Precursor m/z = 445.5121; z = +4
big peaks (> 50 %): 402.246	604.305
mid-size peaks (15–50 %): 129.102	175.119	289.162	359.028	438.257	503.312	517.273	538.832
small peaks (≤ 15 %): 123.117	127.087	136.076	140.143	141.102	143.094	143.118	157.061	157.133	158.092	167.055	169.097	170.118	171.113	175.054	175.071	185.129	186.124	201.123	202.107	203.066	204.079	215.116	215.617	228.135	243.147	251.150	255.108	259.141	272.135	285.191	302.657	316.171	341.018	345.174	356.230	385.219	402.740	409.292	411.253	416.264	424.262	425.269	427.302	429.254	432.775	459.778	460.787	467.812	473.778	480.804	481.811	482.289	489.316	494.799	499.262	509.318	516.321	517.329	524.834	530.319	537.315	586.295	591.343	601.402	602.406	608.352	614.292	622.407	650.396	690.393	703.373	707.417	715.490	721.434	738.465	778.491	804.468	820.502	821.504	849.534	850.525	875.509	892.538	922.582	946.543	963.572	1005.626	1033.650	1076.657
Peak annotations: y(1)+ +R (175.119); y(2)+ +N (289.162); y(3)+ +L (402.246); y(4)+ +D (517.273); y(4)++ (259.141); y(5)+ +S (604.305); y(5)++ (302.657); y(6)+ +V (703.373); y(12)++ (690.393); b(2)+ +GK (186.124); b(5)+ +TLH (537.315); b(6)+ +I (650.396); b(7)+ +K[Carbamyl] (821.504); b(7)++ (411.253); b(8)+ +A (892.538); b(9)+ +L (1005.626); b(9)++ (503.312); b(10)+ +A (1076.657); b(10)++ (538.832); y(1)-NH3+ (158.092); y(2)-NH3+ (272.135); y(3)-NH3+ (385.219); y(4)-H2O+ (499.262); y(5)-H2O+ (586.295); b(2)-NH3+ (169.097); b(7)-NH3+ (804.468); b(7)-NH3++ (402.740); b(8)-NH3+ (875.509); b(8)-NH3++ (438.257); b(9)-NH3++ (494.799); b(10)-NH3++ (530.319); a(5)+ (509.318); a(6)+ (622.407); internal-AV-CO (143.118); internal-AL-CO (157.133); internal-AV (171.113); internal-SD-CO (175.071); internal-AL (185.129); internal-SD (203.066); internal-LN (228.135); internal-K[Carbamyl]A (243.147); internal-LH (251.150); internal-IK[Carbamyl] (285.191); internal-IK[Carbamyl]A (356.230)
Top candidate: GKTLHIK[Carbamyl]ALAVSDLNR
Conf.: good
Other candidates: none
Modified residues: carbamylation on K7
Molecular formula: C77H135N25O23
Explained intensity: 65%
Bond coverage: 13 of 15
Observed mass: 1778.019 Da

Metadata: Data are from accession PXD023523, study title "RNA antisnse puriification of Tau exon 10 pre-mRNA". In terms of species, the sample is from Homo sapiens. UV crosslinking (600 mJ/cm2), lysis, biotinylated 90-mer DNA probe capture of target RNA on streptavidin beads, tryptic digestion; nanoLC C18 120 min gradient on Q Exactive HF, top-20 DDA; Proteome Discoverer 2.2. The sample: strain: SH-SY5Y; material: cells; genotype: stably expressing Tau minigene; treatment: GAPDH mRNA probe pull-down (control); extract: RNA antisense purification after UV crosslinking. Peptides were produced with trypsin as the protease. Instrument: Q Exactive HF; fragmentation: HCD.